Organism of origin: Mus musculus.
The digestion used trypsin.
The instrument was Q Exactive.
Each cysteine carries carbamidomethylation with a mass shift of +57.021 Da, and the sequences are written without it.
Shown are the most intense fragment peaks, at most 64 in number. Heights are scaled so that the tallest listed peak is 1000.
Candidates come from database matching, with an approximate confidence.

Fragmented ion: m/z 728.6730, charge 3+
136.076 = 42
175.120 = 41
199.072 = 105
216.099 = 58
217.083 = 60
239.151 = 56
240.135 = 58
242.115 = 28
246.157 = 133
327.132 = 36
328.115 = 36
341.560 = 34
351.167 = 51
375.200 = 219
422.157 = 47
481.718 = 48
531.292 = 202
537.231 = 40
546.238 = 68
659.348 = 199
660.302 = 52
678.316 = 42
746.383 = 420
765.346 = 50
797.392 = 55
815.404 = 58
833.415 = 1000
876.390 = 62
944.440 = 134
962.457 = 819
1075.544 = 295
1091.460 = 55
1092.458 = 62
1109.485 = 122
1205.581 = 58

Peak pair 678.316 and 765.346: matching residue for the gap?
The difference is 87.030, which corresponds to serine (S), residue mass 87.032.

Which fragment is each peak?
y1 +R 175.120, y2 +A 246.157, y3 +E 375.200, y4 +K(fo) 531.292, y5 +Q 659.348, y6 +S 746.383, y7 +S 833.415, y8 +E 962.457, y9 +L 1075.544, b5 678.316, b6 +S 765.346, b9 +QSE 1109.485, y7-H2O 815.404, y8-H2O 944.440, b2-H2O 239.151, b2-NH3 240.135, b5-H2O 660.302, b8-H2O++ 481.718, b9-H2O 1091.460, b9-NH3 1092.458, b9-H2O++ 546.238, internal-ES-H2O 199.072, internal-SQ 216.099, internal-ES 217.083, internal-YEE 422.157, Imm-Y 136.076

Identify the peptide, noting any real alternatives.
#1 QKYEESQSELESSQK(fo)EAR [good, 90%]

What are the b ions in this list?
b5, b6 and b9.